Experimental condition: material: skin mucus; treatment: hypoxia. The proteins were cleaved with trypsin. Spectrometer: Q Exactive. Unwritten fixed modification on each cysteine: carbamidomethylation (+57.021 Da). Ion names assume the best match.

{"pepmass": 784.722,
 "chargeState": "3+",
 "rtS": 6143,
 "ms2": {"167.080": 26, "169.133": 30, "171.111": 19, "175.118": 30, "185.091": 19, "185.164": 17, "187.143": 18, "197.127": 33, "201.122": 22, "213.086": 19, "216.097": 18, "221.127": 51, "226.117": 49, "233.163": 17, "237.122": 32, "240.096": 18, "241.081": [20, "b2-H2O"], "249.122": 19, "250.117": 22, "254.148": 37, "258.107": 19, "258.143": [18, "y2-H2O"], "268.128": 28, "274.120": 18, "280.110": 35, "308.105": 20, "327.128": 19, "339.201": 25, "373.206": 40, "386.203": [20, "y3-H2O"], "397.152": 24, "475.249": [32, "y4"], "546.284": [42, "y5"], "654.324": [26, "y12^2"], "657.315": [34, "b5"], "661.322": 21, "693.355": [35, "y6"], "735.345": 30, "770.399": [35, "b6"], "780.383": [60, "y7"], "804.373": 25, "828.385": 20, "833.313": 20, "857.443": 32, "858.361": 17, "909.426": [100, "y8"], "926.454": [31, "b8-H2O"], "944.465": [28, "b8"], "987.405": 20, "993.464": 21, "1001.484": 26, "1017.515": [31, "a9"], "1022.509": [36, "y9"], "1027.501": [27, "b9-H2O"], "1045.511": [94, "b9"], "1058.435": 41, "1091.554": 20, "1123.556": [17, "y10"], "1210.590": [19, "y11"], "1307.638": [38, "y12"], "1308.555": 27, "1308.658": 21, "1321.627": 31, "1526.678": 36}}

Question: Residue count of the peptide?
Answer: 21 amino acid residues.

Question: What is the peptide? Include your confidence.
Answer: EERELLSSTPSTIESFAAQEK
Confidence: firm, 99%

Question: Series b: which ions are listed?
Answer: b5, b6, b8 and b9.

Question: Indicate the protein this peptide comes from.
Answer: LUC7-like 3 pre-mRNA splicing factor (luc7l3, A0A671UZ46), residues 168 to 188.

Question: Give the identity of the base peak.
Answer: Peak m/z 909.426 -> y8: the last 8 residues (ESFAAQEK), charge 1+.

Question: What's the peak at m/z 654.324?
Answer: mz=654.324; ion=y12^2; description=the last 12 residues (PSTIESFAAQEK), charge 2+